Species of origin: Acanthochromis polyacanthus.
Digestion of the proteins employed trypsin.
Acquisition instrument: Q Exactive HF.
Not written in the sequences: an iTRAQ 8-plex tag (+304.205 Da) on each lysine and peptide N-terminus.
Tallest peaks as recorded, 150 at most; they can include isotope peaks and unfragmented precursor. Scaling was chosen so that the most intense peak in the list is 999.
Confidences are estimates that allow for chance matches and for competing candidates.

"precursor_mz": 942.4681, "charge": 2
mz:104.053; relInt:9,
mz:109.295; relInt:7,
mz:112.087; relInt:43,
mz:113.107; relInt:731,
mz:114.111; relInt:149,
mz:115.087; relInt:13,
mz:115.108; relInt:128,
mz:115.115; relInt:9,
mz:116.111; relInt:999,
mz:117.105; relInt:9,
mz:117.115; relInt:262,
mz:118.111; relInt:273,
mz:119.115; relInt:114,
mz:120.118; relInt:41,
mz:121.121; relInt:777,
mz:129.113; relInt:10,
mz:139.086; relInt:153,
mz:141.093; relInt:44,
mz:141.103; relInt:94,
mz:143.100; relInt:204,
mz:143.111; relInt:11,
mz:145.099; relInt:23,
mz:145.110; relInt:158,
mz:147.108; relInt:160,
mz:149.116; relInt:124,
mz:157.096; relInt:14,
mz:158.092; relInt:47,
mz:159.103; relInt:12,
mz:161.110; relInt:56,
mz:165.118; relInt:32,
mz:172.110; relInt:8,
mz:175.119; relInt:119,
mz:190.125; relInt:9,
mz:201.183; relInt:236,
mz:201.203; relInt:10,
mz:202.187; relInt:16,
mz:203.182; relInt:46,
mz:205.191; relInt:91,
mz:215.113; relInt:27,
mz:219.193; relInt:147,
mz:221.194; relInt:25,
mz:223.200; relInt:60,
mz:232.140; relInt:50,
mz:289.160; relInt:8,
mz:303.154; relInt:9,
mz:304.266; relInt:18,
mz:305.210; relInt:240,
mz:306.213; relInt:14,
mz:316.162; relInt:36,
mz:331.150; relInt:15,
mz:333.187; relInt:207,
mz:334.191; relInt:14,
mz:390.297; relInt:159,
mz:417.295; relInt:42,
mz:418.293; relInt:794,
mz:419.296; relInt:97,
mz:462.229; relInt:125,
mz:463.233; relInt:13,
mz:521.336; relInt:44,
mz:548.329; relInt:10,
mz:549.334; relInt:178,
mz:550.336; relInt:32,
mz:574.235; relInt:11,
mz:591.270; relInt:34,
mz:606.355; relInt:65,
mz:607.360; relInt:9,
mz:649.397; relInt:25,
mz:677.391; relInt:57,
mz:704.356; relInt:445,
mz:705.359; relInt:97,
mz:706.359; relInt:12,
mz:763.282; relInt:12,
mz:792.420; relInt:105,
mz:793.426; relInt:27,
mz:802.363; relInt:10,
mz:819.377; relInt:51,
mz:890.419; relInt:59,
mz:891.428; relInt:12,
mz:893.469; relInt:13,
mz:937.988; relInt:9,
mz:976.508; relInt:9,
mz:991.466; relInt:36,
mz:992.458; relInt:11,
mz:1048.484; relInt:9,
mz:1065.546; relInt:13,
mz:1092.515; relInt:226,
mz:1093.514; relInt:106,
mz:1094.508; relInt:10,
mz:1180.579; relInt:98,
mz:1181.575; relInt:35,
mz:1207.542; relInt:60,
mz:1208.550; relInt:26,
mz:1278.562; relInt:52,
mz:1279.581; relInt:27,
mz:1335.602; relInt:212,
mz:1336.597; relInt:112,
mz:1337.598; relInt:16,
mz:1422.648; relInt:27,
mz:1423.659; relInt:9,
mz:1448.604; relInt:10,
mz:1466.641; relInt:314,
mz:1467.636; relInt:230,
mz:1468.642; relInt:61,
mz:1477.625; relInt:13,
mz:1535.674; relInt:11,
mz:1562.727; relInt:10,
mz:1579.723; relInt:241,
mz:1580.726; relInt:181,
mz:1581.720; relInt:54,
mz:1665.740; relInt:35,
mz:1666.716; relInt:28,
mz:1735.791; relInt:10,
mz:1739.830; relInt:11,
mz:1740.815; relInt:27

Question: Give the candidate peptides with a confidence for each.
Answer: IMGADTTADLEETGR
Reliability: near certain

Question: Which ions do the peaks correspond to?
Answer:
| m/z | ion |
|---|---|
| 116.111 | tag reporter |
| 418.293 | b1 |
| 121.121 | tag reporter |
| 113.107 | tag reporter |
| 704.356 | y6 |
| 1466.641 | y14 |
| 118.111 | tag reporter |
| 117.115 | tag reporter |
| 305.210 | cleaved tag |
| 1467.636 | y14+i |
| 1092.515 | y10 |
| 1335.602 | y13 |
| 333.187 | y3 |
| 549.334 | b2 |
| 390.297 | a1 |
| 114.111 | tag reporter |
| 115.108 | tag reporter |
| 462.229 | y4 |
| 175.119 | y1 |
| 119.115 | tag reporter |
| 1336.597 | y13+i |
| 1093.514 | y10+i |
| 792.420 | b5 |
| 1180.579 | b9 |
| 419.296 | b1+i |
| 705.359 | y6+i |
| 606.355 | b3 |
| 1468.642 | y14+2i |
| 1207.542 | y11 |
| 890.419 | y8 |
| 677.391 | b4 |
| 819.377 | y7 |
| 232.140 | y2 |
| 158.092 | y1-NH3 |
| 521.336 | a2 |
| 112.087 | R-NH3 immonium |
| 120.118 | tag reporter |
| 991.466 | y9 |
| 316.162 | y3-NH3 |
| 1181.575 | b9+i |
| 591.270 | y5 |
| 550.336 | b2+i |
| 215.113 | y2-NH3 |
| 793.426 | b5+i |
| 1208.550 | y11+i |
| 649.397 | a4 |
| 1337.598 | y13+2i |
| 306.213 | cleaved tag+i |
| 334.191 | y3+i |
| 463.233 | y4+i |
| 1065.546 | b8 |
| 893.469 | b6 |
| 891.428 | y8+i |
| 706.359 | y6+2i |
| 1094.508 | y10+2i |
| 802.363 | y7-NH3 |
| 129.113 | R immonium |
| 607.360 | b3+i |
| 117.105 | tag reporter |
| 115.115 | tag reporter |
| 104.053 | M immonium |
| 976.508 | b7-H2O |

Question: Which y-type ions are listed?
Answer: y1, y2, y3, y4, y5, y6, y7, y8, y9, y10, y11, y13 and y14.

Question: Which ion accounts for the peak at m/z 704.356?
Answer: The peak at m/z 704.356 is assigned to y6, which represents the last 6 residues (LEETGR), charge 1+.

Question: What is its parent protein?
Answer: ATP synthase subunit alpha (A0A3Q1G4F0), residues 60 to 74.

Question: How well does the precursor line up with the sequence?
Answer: We calculate m/z 942.4697, so the error is -1.7 ppm.